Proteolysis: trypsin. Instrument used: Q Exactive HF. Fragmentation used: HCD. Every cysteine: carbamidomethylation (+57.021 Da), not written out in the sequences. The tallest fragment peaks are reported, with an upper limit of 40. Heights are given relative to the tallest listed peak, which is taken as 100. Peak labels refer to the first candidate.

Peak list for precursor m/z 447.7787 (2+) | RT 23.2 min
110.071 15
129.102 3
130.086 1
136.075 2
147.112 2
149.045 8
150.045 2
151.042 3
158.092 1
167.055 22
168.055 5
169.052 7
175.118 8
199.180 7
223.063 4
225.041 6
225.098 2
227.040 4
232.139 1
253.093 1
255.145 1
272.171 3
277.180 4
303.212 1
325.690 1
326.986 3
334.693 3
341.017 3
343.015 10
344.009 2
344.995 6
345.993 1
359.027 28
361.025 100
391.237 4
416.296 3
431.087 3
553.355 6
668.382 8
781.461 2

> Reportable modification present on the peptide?
No reportable modification.

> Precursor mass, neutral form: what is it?
Neutral mass = 2 × (m/z − 1.00728) = 893.543 Da.

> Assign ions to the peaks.
175.118 (y1), 303.212 (y2), 416.296 (y3), 553.355 (y4), 277.180 (y4^2+), 668.382 (y5), 334.693 (y5^2+), 781.461 (y6), 391.237 (y6^2+), 158.092 (y1-NH3), 325.690 (y5-H2O^2+), 199.180 (a2), 110.071 (immonium H)

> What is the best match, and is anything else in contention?
LLDHLKR
P(correct): 0.99

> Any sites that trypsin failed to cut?
1 altogether: after K6.

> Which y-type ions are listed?
y1, y2, y3, y4, y5 and y6.

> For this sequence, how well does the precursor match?
Theory gives m/z 447.7796; the error is then -2.1 ppm.